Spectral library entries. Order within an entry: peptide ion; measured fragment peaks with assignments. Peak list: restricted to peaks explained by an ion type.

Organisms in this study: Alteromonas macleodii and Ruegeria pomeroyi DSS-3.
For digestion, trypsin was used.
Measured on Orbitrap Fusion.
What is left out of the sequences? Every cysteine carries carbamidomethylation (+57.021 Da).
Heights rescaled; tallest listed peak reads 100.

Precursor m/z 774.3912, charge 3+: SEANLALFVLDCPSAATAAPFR
167.081=9 int PS-H2O
175.119=32 y1+
185.092=11 int PS
185.128=10 int LA
185.165=9 int VL-CO
189.087=11 a2+
201.123=50 int LD-CO
213.159=10 int VL
217.081=24 b2+
219.149=13 int FV-CO
228.134=10 int NL
229.118=39 int LD
247.144=14 int FV
256.128=11 int PSA
261.160=11 int LF
288.118=10 b3+
299.171=19 int ANL
389.147=12 int LDC
402.213=18 y3-NH3+
419.240=37 y3+
490.278=33 y4+
494.764=15 y10++
498.218=11 b5-NH3+
515.245=17 b5+
561.317=34 y5+
568.269=11 b6-H2O+
569.255=14 b6-NH3+
586.280=14 b6+
662.362=45 y6+
699.367=12 b7+
733.399=50 y7+
804.436=28 y8+
829.405=12 b8-NH3+
846.436=11 b8+
891.468=23 y9+
927.497=14 b9-H2O+
945.510=10 b9+
970.509=17 y10-H2O+
988.523=100 y10+
1148.553=16 y11+
1263.568=22 y12+
1376.662=11 y13+
Conf.: 99%

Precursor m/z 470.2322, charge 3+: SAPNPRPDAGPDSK
159.077=21 b2+
184.109=24 int PN-CO
212.104=50 int PN
213.088=10 int PD
216.135=13 y2-H2O+
217.119=2 y2-NH3+
234.146=100 y2+
254.162=12 int PR
270.109=6 int GPD
300.121=2 int PDS
417.544=24 y12+++
446.227=8 y4+
466.244=11 int PRPD
503.249=8 y5+
511.260=7 y10-H2O++
520.264=93 y10++
553.225=3 int PDAGPD
568.277=3 y11-H2O++
568.775=8 y11-NH3++
574.286=16 y6+
577.285=55 y11++
594.303=6 int PRPDAG
625.812=45 y12++
677.338=10 int PNPRPD
786.359=12 y8+
1039.523=11 y10+
Conf.: 99%

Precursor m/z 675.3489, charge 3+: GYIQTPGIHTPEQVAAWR
155.081=7 int PG
159.091=4 Imm-W
175.119=12 y1+
193.097=69 a2+
199.107=4 int TP
202.118=3 int QT-CO
212.103=8 int QT-H2O
221.091=42 b2+
230.113=8 int QT
239.113=17 int HT
242.149=22 int IQ
251.150=3 int IH
256.129=6 int TPG
268.165=4 int PGI
334.176=12 b3+
343.196=5 int IQT
344.169=4 y2-NH3+
355.160=5 int PEQ
361.197=5 y2+
405.223=12 int PGIH
432.236=7 y3+
478.751=4 y8++
503.272=16 y4+
506.272=12 int PGIHT
588.798=21 y10-H2O++
597.803=11 y10++
602.340=8 y5+
682.856=4 y12++
713.375=4 y6-NH3+
722.377=23 y13-H2O++
730.398=11 y6+
731.383=45 y13++
772.901=9 y14-H2O++
781.906=16 y14++
836.930=6 y15-H2O++
837.427=18 y15-NH3++
859.440=5 y7+
902.476=3 y16++
956.493=100 y8+
1057.541=38 y9+
1194.599=27 y10+
1364.705=5 y12+
1461.757=8 y13+
Conf.: 99%

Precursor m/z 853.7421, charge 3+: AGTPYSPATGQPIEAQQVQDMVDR
169.097=14 int PA
175.119=84 y1+
183.149=76 int PI-CO
200.102=21 int AQ
211.144=33 int PI
230.114=20 b3+
233.128=24 int PY-CO
261.123=15 int PY
287.135=16 int TGQ
290.146=38 y2+
330.143=14 int PYS-H2O
340.187=53 int PIE
348.155=35 int PYS
389.215=29 y3+
411.223=20 int PIEA
455.225=49 int PATGQ
472.218=14 b5-H2O+
490.228=14 b5+
520.255=71 y4+
539.284=18 int PIEAQ
559.249=48 b6-H2O+
577.261=22 b6+
635.281=48 y5+
667.340=19 int PIEAQQ
745.333=16 y6-H2O+
746.316=27 y6-NH3+
763.340=100 y6+
764.872=20 y13++
828.389=17 b9-H2O+
862.407=100 y7+
973.435=22 y8-NH3+
990.467=70 y8+
1013.469=43 b11-H2O+
1031.478=42 b11+
1101.504=24 y9-NH3+
1118.527=50 y9+
1189.564=65 y10+
1301.588=17 y11-NH3+
1318.603=75 y11+
1528.738=32 y13+
1529.743=38 y13+ isotope
Conf.: 99%

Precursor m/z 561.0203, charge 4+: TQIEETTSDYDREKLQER
175.119=58 y1+
213.087=12 b2-NH3+
230.114=100 b2+
343.199=11 b3+
618.818=66 y9++
676.338=45 y10++
719.846=58 y11++
720.352=75 y11++ isotope
770.367=37 y12++
820.899=64 y13++
885.418=50 y14++
885.919=67 y14++ isotope
949.937=46 y15++
Conf.: 99%